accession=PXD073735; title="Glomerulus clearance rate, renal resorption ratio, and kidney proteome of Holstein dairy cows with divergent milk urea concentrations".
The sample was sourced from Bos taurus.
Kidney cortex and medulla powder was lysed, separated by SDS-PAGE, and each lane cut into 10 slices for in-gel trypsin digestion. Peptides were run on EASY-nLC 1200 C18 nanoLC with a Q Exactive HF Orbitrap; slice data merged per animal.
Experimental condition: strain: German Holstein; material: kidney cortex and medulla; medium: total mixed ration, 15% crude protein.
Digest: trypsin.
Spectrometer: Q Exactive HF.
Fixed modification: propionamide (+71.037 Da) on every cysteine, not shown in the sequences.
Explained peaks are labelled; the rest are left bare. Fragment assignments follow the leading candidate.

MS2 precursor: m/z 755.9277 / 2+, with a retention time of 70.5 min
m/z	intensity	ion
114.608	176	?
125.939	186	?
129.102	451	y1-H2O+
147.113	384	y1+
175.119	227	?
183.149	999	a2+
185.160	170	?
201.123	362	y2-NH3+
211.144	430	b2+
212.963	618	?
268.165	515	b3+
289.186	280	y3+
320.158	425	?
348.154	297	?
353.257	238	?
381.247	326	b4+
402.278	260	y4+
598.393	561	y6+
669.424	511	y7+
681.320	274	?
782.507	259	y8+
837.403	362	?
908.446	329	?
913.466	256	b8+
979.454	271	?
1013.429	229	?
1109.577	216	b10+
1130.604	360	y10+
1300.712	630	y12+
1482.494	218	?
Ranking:
1. PIGLCCIAPVLAAK (99%)
Molecular formula: C68H119N17O17S2; Calculated mass: 1509.8411 Da; Explained intensity: 63%; Precursor neutral mass: 1509.841 Da